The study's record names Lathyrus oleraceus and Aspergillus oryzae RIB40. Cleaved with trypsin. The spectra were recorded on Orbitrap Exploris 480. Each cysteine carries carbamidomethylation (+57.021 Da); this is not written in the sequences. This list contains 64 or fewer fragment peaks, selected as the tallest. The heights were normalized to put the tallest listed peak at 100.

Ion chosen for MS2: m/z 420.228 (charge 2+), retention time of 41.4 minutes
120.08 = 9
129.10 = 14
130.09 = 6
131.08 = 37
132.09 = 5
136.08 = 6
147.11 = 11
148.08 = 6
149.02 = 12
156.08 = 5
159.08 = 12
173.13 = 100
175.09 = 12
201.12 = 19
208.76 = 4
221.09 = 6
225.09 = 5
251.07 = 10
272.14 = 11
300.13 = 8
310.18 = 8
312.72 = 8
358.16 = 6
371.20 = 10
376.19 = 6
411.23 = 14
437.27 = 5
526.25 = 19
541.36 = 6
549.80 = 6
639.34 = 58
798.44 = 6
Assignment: SLLDTYK 0.99
Modifications: none | Chemical formula: C38H62N8O13 | Calculated monoisotopic mass: 838.4436 Da | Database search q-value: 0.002 | Protein: DNA, SC005 (AO090005000167, Q2UT41) | Protein positions: 397-403 | Taxon: Aspergillus oryzae | Precursor neutral mass: 838.441 Da | Residues the ladder does not order: S1-L2
Ions assigned:
129.10 y1-H2O+
130.09 y1-NH3+
136.08 Imm-Y
147.11 y1+
173.13 a2+
201.12 b2+
310.18 y2+
411.23 y3+
526.25 y4+
639.34 y5+